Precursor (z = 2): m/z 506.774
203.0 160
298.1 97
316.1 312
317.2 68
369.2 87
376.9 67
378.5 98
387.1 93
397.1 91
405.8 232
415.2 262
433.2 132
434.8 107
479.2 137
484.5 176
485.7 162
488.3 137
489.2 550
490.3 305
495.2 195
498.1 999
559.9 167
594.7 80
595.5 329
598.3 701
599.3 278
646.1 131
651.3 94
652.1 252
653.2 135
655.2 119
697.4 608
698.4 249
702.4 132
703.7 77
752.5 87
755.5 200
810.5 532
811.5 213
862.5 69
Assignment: SDLVNWFK[Label:2H(4)]
Estimated confidence: 99%
Chemical formula: C48H65[2H]4N11O13 | Bond coverage: 4 of 7 | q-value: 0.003 | Protein's organism: Homo sapiens | Neutral mass: 1011.533 Da | Residues whose order the peaks leave open: S1-D2, N5-F7
Fragment ions:
b2 203.0
b3-H2O or y2 298.1
b3 316.1
b4-H2O 397.1
y6++ 405.8
b4 415.2
prec-H2O++ 498.1
y4 598.3
y4 isotope 599.3
y5 697.4
y5 isotope 698.4
y6 810.5
y6 isotope 811.5
b7 862.5

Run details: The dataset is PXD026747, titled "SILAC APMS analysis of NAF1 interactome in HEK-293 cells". Sample from Homo sapiens. Digestion enzyme: trypsin. For these measurements the instrument was LTQ Orbitrap Elite. Low-resolution MS/MS; allow 0.5 m/z on fragment masses.